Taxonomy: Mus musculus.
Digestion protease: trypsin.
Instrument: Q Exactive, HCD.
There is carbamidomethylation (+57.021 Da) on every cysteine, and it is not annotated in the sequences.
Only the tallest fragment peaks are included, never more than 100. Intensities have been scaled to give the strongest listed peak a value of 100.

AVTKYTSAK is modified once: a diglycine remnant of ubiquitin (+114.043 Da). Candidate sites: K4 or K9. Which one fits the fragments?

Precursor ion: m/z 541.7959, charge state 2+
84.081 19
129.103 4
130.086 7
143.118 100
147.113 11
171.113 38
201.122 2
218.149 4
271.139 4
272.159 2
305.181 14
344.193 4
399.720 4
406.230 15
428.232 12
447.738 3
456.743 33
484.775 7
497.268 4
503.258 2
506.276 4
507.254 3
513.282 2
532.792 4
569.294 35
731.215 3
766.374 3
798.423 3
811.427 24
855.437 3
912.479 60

Result: site K4, AVTK[GG]YTSAK. Placement on K4 fits y3 at 305.181, y4 at 406.230 and y5 at 569.294; placement on K9 does not.

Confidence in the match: firm, 99%
Fragment matches: 84.081 -> K-NH3 immonium; 129.103 -> y1-H2O; 130.086 -> y1-NH3; 143.118 -> a2; 147.113 -> y1; 171.113 -> b2; 201.122 -> y2-NH3; 218.149 -> y2; 272.159 -> b3; 305.181 -> y3; 344.193 -> int TK[GG]; 406.230 -> y4; 447.738 -> y7-H2O^2; 456.743 -> y7^2; 497.268 -> b4-NH3; 506.276 -> y8^2; 507.254 -> int TK[GG]Y; 532.792 -> precursor-H2O^2; 569.294 -> y5; 811.427 -> y6; 912.479 -> y7